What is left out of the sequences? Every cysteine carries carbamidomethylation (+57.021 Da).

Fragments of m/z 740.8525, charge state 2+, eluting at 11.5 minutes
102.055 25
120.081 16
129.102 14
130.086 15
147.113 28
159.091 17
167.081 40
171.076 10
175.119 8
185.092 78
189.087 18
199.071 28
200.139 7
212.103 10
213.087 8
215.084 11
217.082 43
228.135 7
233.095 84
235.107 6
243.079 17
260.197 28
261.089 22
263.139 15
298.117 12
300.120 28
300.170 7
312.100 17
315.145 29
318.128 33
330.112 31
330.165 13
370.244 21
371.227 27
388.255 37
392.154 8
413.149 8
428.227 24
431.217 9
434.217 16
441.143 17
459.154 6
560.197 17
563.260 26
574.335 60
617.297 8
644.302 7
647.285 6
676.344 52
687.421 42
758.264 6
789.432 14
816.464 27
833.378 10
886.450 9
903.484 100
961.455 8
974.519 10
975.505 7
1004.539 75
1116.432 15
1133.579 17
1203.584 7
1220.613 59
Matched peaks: a1 at 102.055; y1-H2O at 129.102; y1-NH3 at 130.086; y1 at 147.113; Imm-W at 159.091; TS-H2O internal at 171.076; TS internal at 189.087; SE-H2O internal at 199.071; SE internal at 217.082; a2 at 233.095; b2-H2O at 243.079; y2 at 260.197; b2 at 261.089; SET-H2O internal at 300.120; LW internal at 300.170; WQ internal at 315.145; SET internal at 318.128; b3-H2O at 330.112; SEL internal at 330.165; y3-H2O at 370.244; y3-NH3 at 371.227; y3 at 388.255; LWQ internal at 428.227; b4-H2O at 459.154; b5-H2O at 560.197; y4 at 574.335; y5 at 687.421; y6 at 816.464; y7-NH3 at 886.450; y7 at 903.484; y8 at 1004.539; y9 at 1133.579; y10-NH3 at 1203.584; y10 at 1220.613
Top hit: EMSETSELWQIK
Reliability: high
Lower-ranked matches: none close
Modifications: none
Elemental formula: C64H101N15O23S
Bond coverage: 10 of 11
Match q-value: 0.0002
Observed mass: 1479.690 Da
Order not fixed by the main ion series: E1-M2

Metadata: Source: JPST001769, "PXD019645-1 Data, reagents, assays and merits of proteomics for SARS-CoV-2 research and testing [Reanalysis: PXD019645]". The proteins were cleaved with trypsin. The mass spectrometer used for acquisition was Orbitrap Fusion Lumos.